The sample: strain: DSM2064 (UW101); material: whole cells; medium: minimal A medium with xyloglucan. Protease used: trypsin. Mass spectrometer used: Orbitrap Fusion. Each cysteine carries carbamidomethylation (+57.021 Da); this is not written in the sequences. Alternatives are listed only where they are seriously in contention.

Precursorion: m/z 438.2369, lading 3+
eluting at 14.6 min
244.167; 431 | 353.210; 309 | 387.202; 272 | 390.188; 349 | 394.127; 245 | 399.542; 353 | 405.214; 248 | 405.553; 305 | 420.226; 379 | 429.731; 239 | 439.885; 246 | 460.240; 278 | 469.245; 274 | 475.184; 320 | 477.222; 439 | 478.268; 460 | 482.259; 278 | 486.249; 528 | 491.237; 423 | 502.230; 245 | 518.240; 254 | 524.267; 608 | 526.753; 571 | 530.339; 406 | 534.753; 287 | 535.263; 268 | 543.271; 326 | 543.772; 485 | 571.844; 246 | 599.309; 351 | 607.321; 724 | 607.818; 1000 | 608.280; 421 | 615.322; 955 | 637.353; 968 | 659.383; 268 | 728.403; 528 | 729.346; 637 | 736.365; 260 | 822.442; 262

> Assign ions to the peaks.
244.167 y_2 +PK; 478.268 y_4 +FS; 615.322 y_5 +H; 728.403 y_6 +L; 486.249 y_8 2+ +DQ; 543.271 y_9 2+ +N; 607.321 y_10 2+ +K; 405.214 y_10 3+; 420.226 y_7-NH3 2+; 534.753 y_9-NH3 2+; 526.753 b_9-NH3 2+; 405.553 y_10 3+ 13C; 607.818 y_10 2+ 13C

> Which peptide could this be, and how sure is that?
VKNDQLHFSPK (0.99)